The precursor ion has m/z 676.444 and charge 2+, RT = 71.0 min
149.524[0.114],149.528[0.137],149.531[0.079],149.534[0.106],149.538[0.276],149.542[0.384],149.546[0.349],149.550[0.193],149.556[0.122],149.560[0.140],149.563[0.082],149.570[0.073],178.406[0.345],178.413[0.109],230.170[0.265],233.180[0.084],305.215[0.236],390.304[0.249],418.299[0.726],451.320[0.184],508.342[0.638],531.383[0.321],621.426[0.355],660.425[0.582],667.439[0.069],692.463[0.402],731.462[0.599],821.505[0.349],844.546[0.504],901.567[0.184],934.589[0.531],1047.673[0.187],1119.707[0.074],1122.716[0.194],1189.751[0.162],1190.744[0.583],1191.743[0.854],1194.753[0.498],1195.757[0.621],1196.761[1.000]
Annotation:
- y1, 451.32
- y2, 508.34
- y3, 621.43
- y4, 692.46
- y5, 821.51
- y6, 934.59
- b1, 418.30
- b2, 531.38
- b3, 660.43
- b4, 731.46
- b5, 844.55
- b6, 901.57
- a1, 390.30
- precursor-H2O++, 667.44
- whole tag, 305.22
Proposed peptide: (+304.21)-LLEALGK(+304.21)
Confidence: 0.50
Competing matches: (+304.21)-IIEALGK(+304.21), probability 0.50

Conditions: Species of origin: Homo sapiens. Experimental condition: strain: HCT116; material: cell lysate; extract: soluble fraction after 48-58 °C heat gradient; multiplexed treatments: water control, O-acetyl-ADP-ribose, ADP-ribose, nicotinamide, NAD, AMP (1 mM each). The enzyme used for digestion was trypsin. Acquisition details: instrument Orbitrap Fusion Lumos, fragmentation HCD.